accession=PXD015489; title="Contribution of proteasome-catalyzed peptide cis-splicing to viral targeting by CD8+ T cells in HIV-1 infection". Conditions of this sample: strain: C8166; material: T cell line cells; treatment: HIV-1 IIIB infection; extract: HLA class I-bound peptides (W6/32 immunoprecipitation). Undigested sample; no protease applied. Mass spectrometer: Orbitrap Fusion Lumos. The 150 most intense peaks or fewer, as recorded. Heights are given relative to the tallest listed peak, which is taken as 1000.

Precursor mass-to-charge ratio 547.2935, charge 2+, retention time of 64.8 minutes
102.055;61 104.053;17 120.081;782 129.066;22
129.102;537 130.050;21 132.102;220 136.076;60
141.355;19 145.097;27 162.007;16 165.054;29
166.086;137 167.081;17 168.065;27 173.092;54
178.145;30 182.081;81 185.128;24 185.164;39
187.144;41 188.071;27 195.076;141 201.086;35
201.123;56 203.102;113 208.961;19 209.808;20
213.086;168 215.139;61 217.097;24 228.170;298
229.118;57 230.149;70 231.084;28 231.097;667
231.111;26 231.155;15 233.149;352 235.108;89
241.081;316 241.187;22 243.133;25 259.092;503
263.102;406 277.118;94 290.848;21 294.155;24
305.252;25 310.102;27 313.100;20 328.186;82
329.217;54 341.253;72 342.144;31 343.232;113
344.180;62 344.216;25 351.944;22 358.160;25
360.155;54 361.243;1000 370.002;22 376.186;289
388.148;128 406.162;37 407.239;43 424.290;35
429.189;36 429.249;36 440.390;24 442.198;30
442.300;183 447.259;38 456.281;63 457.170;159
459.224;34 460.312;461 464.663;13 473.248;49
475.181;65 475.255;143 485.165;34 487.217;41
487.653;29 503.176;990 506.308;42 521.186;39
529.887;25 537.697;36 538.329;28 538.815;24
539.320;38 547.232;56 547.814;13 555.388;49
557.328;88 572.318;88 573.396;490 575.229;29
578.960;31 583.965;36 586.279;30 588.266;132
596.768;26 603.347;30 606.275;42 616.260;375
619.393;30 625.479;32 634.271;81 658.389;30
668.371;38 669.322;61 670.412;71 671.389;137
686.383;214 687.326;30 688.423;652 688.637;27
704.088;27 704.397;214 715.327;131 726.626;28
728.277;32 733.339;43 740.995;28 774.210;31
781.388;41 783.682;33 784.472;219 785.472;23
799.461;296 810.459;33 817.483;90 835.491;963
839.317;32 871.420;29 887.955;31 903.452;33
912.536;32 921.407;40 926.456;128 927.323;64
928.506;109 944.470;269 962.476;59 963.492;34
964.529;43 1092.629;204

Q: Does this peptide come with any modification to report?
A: No, nothing to report.

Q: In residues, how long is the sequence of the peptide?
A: 9 residues in total.

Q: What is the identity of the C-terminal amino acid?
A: L/I, leucine or isoleucine.

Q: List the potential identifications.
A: EEFDLVKTL, high

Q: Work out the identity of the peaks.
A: 102.055 is a1, 120.081 is imm. F, 132.102 is y1, 201.123 is internal-DL-CO, 215.139 is y2-H2O, 228.170 is internal-VK, 229.118 is internal-DL, 230.149 is internal-KT, 231.097 is a2, 233.149 is y2, 235.108 is internal-FD-CO, 241.081 is b2-H2O, 259.092 is b2, 263.102 is internal-FD, 277.118 is internal-EF, 328.186 is internal-DLV, 329.217 is internal-VKT, 341.253 is internal-LVK, 343.232 is y3-H2O, 344.216 is y3-NH3, 361.243 is y3, 376.186 is internal-FDL, 388.148 is b3-H2O, 406.162 is b3, 442.300 is y4-H2O, 456.281 is internal-DLVK, 460.312 is y4, 475.255 is internal-FDLV, 503.176 is b4-H2O, 521.186 is b4, 555.388 is y5-H2O, 573.396 is y5, 606.275 is a5, 616.260 is b5-H2O, 634.271 is b5, 670.412 is y6-H2O, 688.423 is y6, 715.327 is b6-H2O, 733.339 is b6, 817.483 is y7-H2O, 835.491 is y7, 944.470 is b8-H2O, 962.476 is b8, 964.529 is y8

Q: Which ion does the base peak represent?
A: Peak m/z 361.243 -> y3: the last 3 residues (KTL), charge 1+.

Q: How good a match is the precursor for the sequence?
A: Calculated m/z 547.2924 implies an error of +2.0 ppm.

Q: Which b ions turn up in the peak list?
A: b2, b3, b4, b5, b6 and b8.